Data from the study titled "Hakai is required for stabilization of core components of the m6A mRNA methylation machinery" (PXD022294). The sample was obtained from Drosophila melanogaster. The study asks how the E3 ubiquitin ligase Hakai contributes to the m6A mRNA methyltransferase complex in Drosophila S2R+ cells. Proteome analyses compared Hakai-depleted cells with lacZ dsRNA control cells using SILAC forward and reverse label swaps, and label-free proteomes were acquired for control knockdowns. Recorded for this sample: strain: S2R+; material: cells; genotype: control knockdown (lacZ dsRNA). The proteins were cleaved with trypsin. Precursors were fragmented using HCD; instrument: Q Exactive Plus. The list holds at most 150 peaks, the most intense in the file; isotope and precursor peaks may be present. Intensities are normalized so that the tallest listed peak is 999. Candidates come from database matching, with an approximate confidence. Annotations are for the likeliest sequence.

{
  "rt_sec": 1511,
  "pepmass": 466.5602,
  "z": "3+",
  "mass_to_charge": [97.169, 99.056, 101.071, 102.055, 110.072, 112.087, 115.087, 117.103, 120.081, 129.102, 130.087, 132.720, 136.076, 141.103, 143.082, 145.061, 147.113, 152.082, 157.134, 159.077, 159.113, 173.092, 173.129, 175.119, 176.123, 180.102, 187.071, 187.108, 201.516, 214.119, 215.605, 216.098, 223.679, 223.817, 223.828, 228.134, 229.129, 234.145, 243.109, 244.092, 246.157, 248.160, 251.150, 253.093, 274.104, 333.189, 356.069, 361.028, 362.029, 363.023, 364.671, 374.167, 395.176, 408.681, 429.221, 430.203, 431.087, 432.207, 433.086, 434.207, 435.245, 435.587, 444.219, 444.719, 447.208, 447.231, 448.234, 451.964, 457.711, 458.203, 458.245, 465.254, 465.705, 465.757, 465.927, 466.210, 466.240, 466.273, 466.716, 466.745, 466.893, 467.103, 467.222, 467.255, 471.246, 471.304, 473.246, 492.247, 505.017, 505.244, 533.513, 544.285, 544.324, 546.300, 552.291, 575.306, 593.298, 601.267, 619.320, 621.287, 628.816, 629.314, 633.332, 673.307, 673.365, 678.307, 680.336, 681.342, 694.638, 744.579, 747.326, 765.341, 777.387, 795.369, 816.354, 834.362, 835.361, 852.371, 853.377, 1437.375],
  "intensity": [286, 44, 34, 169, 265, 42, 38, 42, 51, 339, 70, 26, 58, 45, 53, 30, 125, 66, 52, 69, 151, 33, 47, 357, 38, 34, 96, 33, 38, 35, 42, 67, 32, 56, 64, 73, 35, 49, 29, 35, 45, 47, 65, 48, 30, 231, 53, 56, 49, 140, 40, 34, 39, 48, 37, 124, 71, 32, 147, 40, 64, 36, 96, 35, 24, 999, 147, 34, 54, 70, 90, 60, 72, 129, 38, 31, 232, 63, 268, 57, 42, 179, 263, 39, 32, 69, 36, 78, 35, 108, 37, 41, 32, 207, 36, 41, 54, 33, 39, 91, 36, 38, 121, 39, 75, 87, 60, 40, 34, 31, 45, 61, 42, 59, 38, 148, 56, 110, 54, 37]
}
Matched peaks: immonium E at 102.055 | immonium R-17 at 112.087 | immonium Y at 136.076 | y_1 at 175.119 | y_1+i at 176.123 | y_4-17^2 at 215.605 | y_2-17 at 229.129 | y_2 at 246.157 | int(EGS) at 274.104 | y_3 at 333.189 | b_7-18^2 at 374.167 | y_4-18 at 429.221 | y_4-17 at 430.203 | y_4 at 447.231 | y_4+i at 448.234 | b_4 at 492.247 | y_5 at 546.300 | b_5 at 621.287 | y_6 at 633.332 | b_6 at 678.307 | b_7-18 at 747.326 | b_7 at 765.341 | y_8 at 777.387 | b_8-18 at 834.362 | b_8-18+i at 835.361 | b_8 at 852.371 | b_8+i at 853.377
Proposed peptides:
#1 KYEAEGSSVNSAR - firm, 99%
Formula: C57H92N18O23 | Monoisotopic mass: 1396.6583 Da | Precursor mass error: +0.4 ppm | Bonds covered: 9 of 12 | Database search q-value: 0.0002 | Protein match: Blanks (blanks, Q9VRL8) | Residues: 157-169 | Species: Drosophila melanogaster | Measured neutral mass: 1396.659 Da